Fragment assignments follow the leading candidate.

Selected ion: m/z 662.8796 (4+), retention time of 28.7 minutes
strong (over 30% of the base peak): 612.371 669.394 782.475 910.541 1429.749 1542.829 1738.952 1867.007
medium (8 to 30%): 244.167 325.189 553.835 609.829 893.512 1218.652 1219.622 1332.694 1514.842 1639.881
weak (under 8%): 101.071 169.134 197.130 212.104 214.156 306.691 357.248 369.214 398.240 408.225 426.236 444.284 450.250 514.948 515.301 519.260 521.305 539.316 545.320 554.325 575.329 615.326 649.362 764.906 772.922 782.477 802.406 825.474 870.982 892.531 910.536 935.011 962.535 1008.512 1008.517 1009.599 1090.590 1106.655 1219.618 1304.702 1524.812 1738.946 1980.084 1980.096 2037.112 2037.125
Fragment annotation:
101.071 imm. Q
169.134 int(PV-CO)
197.130 int(PV)
212.104 int(PN)
244.167 y(2)
306.691 y(6)^2+
325.189 int(PNI)
357.248 y(3)
369.214 int(PASL)
398.240 int(VQLG)
444.284 y(4)
514.948 b(13)^3+
521.305 int(PNIPV)
545.320 y(11)-NH3^2+
553.835 y(11)^2+
575.329 b(5)
609.829 b(10)^2+
612.371 y(6)
649.362 int(PNIPVQ)
669.394 y(7)
782.477 y(8)
825.474 b(7)
892.531 y(9)-H2O
893.512 y(9)-NH3
910.536 y(9)
962.535 b(8)
1009.599 y(10)
1090.590 b(9)
1106.655 y(11)
1218.652 b(10)
1429.749 b(12)
1514.842 a(13)
1524.812 b(13)-H2O
1542.829 b(13)
1639.881 b(14)
1738.952 b(15)
1867.007 b(16)
1980.096 b(17)
2037.112 b(18)
Sequence: LPHQVLHHQQPNIPVQLGPASLPK (99%)
Modified residues: none; Calculated mass: 2647.4711 Da; Precursor mass error: +6.9 ppm; Matched intensity: 75%; Species: Trypanosoma brucei; Order not shown by the fragments: L1-V5, L6-H7, P11-N12, P19-A20, P23-K24

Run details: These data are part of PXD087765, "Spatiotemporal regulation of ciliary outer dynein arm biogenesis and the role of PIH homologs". organism=Trypanosoma brucei. Experimental condition: genotype: PIH1D1 RNAi knockdown. Protease for the digest: trypsin. The experiment used TripleTOF 5600 as its mass spectrometer.